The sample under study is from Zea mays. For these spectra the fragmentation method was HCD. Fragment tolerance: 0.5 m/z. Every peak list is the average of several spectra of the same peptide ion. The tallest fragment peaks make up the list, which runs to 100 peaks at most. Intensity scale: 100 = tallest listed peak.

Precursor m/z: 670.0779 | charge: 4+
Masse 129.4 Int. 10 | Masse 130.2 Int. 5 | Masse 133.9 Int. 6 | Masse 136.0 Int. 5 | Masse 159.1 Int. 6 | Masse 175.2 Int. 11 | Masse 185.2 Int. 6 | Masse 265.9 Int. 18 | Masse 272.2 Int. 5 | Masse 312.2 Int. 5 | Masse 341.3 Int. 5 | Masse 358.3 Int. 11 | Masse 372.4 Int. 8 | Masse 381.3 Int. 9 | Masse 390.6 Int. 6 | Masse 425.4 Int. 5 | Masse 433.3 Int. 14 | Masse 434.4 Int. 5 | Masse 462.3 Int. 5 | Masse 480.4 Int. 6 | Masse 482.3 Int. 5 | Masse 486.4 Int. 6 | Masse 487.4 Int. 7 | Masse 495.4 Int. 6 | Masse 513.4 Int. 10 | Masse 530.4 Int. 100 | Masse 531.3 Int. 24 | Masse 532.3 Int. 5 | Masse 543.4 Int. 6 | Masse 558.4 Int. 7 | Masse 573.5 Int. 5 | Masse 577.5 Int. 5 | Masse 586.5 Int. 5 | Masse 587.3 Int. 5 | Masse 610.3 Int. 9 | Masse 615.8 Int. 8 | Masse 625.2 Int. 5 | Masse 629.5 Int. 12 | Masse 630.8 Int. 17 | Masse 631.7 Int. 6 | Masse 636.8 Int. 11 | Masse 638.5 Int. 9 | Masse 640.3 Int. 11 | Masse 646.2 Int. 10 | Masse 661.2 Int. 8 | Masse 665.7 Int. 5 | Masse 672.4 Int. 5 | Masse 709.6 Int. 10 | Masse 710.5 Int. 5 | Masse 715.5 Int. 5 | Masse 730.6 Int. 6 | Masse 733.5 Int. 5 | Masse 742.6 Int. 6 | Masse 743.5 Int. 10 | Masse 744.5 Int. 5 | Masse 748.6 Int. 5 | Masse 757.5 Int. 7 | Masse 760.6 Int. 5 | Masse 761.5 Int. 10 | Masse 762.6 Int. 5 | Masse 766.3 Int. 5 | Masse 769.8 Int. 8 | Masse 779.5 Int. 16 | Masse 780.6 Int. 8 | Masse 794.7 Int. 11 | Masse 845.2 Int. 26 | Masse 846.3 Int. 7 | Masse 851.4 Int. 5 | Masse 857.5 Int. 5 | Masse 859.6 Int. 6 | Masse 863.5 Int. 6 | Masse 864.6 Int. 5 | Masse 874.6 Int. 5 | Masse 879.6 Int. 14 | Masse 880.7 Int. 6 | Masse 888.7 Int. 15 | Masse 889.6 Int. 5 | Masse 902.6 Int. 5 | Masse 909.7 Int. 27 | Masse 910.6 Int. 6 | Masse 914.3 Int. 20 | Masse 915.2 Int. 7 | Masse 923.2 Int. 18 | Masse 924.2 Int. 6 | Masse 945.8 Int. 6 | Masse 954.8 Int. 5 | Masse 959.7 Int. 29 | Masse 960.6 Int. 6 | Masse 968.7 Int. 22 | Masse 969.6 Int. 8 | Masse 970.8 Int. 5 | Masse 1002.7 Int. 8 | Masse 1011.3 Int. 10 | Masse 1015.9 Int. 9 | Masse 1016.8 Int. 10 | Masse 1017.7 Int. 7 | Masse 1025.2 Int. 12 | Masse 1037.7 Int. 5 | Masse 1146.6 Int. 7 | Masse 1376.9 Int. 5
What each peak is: 175.2 = y1+, 433.3 = y4+, 530.4 = y5+, 265.9 = y5++, 629.5 = y6+, 742.6 = y7+, 902.6 = y8+, 1146.6 = y10+, 709.6 = y12++, 794.7 = y14++, 845.2 = y15++, 909.7 = y16++, 779.5 = y21+++, 480.4 = b5+, 761.5 = b8+, 381.3 = b8++, 630.8 = b13++, 888.7 = b17++, 968.7 = b18++, 646.2 = b18+++, 1025.2 = b19++, 272.2 = y2-NH3+, 358.3 = y3-H2O+, 513.4 = y5-NH3+, 743.5 = b8-H2O+, 879.6 = b17-H2O++, 159.1 = a2+, 434.4 = y4+ iso1, 531.3 = y5+ iso1, 744.5 = b8-H2O+ iso1, 762.6 = b8+ iso1
Ranking:
  EGGVHSGHVETGIRDPFC[Carbamidomethyl]LVPGSNR	0.99
Formula: C113H177N37O37S | Calculated monoisotopic mass: 2676.2827 Da | Intensity explained: 49% | Residues the ladder does not order: E1-V4, S6-H8, G12-I13, R14-D15, P16-F17, G22-N24